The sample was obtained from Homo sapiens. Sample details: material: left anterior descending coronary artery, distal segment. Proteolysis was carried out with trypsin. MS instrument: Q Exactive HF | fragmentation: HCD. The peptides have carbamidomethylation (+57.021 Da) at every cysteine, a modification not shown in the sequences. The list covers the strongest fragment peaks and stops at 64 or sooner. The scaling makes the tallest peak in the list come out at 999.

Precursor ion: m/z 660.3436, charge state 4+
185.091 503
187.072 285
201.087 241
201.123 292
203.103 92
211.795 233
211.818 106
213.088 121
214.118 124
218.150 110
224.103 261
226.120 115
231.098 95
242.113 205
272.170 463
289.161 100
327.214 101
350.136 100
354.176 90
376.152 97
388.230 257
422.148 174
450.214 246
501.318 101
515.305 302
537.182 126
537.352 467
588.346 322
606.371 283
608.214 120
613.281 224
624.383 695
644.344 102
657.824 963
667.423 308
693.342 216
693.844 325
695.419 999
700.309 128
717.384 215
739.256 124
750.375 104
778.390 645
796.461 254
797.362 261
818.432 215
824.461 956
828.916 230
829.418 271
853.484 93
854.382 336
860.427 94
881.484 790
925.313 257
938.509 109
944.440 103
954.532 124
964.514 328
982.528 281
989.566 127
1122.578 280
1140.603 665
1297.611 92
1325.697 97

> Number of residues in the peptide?
A total of 26 residues.

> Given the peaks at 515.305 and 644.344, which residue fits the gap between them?
The residue matching the gap of 129.039 is glutamate (E), residue mass 129.043.

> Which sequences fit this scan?
  RLGPLSAEGTTGLAPAGQTSEESRPR - 99%

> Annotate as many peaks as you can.
272.170 -> y2, 515.305 -> y4, 644.344 -> y5, 860.427 -> y7, 657.824 -> y12++, 693.342 -> y13++, 778.390 -> y15++, 828.916 -> y16++, 327.214 -> b3, 537.352 -> b5, 624.383 -> b6, 695.419 -> b7, 824.461 -> b8, 881.484 -> b9, 982.528 -> b10, 1140.603 -> b12, 944.440 -> y8-NH3, 1297.611 -> y12-NH3, 606.371 -> b6-H2O, 964.514 -> b10-H2O, 1122.578 -> b12-H2O, 667.423 -> a7, 853.484 -> a9, 954.532 -> a10, 185.091 -> internal TT-H2O, 187.072 -> internal EG, 201.087 -> internal AE, 201.123 -> internal LS, 203.103 -> internal TT, 226.120 -> internal PAG, 354.176 -> internal PAGQ, 693.844 -> y13++ iso1, 829.418 -> y16++ iso1

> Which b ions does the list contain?
b3, b5, b6, b7, b8, b9, b10 and b12.

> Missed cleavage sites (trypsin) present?
n = 1; after R1.

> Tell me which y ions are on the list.
y2, y4, y5, y7, y12, y13, y15 and y16.

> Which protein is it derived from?
Putative tenascin-XA (TNXA, Q16473), residues 120 to 145 (not unique: other genes encoding it, 1).